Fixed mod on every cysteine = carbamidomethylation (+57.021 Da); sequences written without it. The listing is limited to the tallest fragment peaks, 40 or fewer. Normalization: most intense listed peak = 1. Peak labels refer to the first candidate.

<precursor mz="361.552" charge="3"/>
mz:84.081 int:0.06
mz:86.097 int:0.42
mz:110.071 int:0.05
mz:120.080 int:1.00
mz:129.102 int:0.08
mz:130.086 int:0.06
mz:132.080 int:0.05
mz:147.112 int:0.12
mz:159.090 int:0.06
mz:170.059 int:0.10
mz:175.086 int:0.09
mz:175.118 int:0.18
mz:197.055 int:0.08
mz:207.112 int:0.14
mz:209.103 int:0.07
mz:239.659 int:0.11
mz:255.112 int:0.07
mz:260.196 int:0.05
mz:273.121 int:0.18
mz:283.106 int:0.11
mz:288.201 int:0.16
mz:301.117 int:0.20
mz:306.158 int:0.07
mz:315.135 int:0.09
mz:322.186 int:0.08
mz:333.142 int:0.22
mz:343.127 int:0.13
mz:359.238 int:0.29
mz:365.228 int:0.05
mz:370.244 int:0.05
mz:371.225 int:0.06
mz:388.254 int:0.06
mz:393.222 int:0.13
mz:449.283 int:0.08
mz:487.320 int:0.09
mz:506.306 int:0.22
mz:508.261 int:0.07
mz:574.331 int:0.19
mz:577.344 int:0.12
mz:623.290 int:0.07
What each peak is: y1 +R at 175.12; y2 +L at 288.20; y3 +A at 359.24; b3 +LAH at 322.19; b4 +A at 393.22; b5 +I at 506.31; b6 +A at 577.34; a4 at 365.23; AH internal at 209.10; immonium L/I at 86.10; immonium H at 110.07; immonium F at 120.08
Candidate sequences:
#1 LAHAIAFALR - 99%
Modifications: none | Elemental formula: C51H83N15O11 | Calculated mass: 1081.6396 Da | Share of listed intensity explained: 50%

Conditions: Cleavage enzyme: trypsin. Instrument used: Q Exactive. Fragmentation used: HCD.